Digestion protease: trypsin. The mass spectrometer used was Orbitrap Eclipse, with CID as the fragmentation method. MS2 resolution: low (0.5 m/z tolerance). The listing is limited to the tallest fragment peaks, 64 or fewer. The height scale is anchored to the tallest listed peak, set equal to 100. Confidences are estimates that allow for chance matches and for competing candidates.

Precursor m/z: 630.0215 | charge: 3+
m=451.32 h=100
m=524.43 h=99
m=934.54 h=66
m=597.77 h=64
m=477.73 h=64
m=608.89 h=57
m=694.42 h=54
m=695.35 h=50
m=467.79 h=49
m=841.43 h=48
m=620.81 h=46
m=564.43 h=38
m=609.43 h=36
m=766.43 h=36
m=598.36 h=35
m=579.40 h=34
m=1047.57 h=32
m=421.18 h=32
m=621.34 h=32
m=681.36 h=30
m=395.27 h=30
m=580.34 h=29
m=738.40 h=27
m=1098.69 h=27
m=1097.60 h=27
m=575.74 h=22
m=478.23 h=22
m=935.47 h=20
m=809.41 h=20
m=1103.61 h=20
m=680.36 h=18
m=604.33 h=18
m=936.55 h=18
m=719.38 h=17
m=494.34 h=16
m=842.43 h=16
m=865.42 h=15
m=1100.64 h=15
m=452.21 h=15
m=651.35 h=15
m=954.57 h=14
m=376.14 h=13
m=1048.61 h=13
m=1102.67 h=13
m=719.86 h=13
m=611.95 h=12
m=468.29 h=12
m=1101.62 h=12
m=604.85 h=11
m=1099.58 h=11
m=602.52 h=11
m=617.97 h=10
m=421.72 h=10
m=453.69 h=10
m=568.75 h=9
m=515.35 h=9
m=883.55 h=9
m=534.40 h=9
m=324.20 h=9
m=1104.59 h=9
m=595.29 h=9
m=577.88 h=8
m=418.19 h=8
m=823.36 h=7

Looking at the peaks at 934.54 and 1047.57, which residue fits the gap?
A difference of 113.03 is observed; it matches leucine or isoleucine (L/I), residue mass 113.08.

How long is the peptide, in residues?
12 residues long.

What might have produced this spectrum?
[TMTpro]-AGTFGPVIM[Oxidation]DQK[TMTpro] (0.99)

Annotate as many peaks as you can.
451.32: y1+ +K[TMTpro], 579.40: y2+ +Q, 694.42: y3+ +D, 841.43: y4+ +M[Oxidation], 421.18: y4++, 954.57: y5+ +I, 477.73: y5++, 575.74: y7++ +PV, 604.33: y8++ +G, 534.40: b3+ +[TMTpro]-AGT, 681.36: b4+ +F, 738.40: b5+ +G, 418.19: b6++ +P, 934.54: b7+ +V, 467.79: b7++, 1047.57: b8+ +I, 524.43: b8++, 597.77: b9++ +M[Oxidation], 823.36: y4-H2O+, 515.35: b8-H2O++, 719.38: b11++ or y10-H2O++, 452.21: y1+ iso1, 842.43: y4+ iso1, 935.47: b7+ iso1, 1048.61: b8+ iso1

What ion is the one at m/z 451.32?
The ion observed at m/z 451.32 is y1+. It represents the last residue (K), charge 1+.

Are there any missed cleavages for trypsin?
None were missed.

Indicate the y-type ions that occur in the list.
y1, y2, y3, y4, y5, y7 and y8.

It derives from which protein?
SD-repeat containing protein B domain-containing protein (KY5_0206c, A0A291Q152), residues 387 to 398.